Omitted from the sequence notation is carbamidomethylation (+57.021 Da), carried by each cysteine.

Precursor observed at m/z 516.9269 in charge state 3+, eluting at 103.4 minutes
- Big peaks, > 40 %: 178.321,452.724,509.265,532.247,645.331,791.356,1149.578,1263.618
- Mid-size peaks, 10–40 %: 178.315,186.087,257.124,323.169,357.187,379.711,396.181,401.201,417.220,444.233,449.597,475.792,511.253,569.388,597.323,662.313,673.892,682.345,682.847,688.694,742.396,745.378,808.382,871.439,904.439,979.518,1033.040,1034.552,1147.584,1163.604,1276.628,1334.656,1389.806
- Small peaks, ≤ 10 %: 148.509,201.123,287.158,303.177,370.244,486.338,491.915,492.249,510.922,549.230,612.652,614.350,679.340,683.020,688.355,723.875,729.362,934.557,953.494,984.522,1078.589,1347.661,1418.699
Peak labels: [(186.087, "b2"), (257.124, "b3"), (287.158, "z3"), (303.177, "y3"), (323.169, "y6(2+)"), (379.711, "y7(2+)"), (401.201, "z4"), (417.220, "y4"), (444.233, "y8(2+)"), (510.922, "parent-H2O(3+)"), (511.253, "parent-NH3(3+)"), (532.247, "y5"), (549.230, "b5"), (645.331, "y6"), (662.313, "b6"), (679.340, "c6"), (682.345, "y12(2+)"), (682.847, "y12(2+)+i"), (742.396, "z7"), (791.356, "b7"), (808.382, "c7"), (871.439, "z8"), (904.439, "b8"), (984.522, "z9"), (1034.552, "c9"), (1147.584, "z10"), (1149.578, "c10"), (1163.604, "y10"), (1263.618, "c11"), (1276.628, "z11"), (1334.656, "c12"), (1347.661, "z12"), (1418.699, "z13")]
Ranked matches:
1) NAAEYIELIDNARG | confident
Chemical formula: C66H105N19O24; Explained intensity: 55%

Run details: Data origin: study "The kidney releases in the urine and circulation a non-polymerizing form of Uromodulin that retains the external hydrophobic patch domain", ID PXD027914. Proteolysis was carried out with trypsin. Acquired with EThcD fragmentation.